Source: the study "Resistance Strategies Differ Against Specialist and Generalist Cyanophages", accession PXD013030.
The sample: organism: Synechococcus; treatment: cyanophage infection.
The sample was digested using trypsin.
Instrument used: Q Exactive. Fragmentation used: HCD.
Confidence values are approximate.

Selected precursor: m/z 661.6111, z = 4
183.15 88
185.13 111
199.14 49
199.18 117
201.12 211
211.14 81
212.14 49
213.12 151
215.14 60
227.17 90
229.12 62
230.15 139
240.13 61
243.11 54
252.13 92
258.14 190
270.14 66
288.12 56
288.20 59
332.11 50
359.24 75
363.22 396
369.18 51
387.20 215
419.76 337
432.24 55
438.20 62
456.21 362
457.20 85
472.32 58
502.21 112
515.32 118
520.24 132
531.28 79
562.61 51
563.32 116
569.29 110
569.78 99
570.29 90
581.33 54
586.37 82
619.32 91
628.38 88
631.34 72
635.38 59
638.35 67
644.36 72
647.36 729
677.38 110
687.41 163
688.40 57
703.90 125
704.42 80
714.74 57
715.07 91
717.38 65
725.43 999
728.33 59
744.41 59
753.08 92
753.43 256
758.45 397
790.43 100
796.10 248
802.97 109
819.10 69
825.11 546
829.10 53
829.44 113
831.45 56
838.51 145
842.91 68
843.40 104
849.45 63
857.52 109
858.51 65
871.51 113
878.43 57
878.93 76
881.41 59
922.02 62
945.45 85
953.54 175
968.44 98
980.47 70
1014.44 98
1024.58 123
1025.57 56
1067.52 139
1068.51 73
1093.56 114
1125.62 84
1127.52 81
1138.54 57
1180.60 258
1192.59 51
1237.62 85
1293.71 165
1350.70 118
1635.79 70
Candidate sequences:
1) (+57.02)-ISEDLWTHVVLPATADLPLKPDR, tentative, 40%
2) ISE(+57.02)DLWTHVVLPATADLPLKPDR, speculative, 25%
The peaks do not settle the modification site.
Peaks accounted for under the best match: 725.43 y6, 647.36 y12++, 825.11 y22+++, 363.22 y6++, 456.21 int(PATAD), 419.76 y7++, 753.43 y14++, 796.10 y21+++, 387.20 y3, 201.12 int(DL-CO), 258.14 b2, 953.54 y8, 1293.71 y12, 838.51 y7, 230.15 a2, 520.24 b8++, 703.90 y13++, 1024.58 y9, 1350.70 b11, 563.32 y10++, 871.51 y16++, 502.21 b4, 569.29 int(PATADL), 802.97 y15++, 569.78 b9++, 753.08 b20+++, 252.13 int(PAT-H2O), 619.32 b10++, 715.07 y19+++ isotope, 183.15 int(LP-CO), 628.38 y5, 1237.62 b10, 1125.62 y10, 211.14 int(LP), 638.35 y12-H2O++, 270.14 int(PAT), 229.12 int(DL), 922.02 y17++, 240.13 b2-H2O, 1138.54 b9, 714.74 y19+++, 288.12 int(TAD), 581.33 y16+++, 369.18 b3-H2O, 332.11 int(SED), 199.14 int(VV)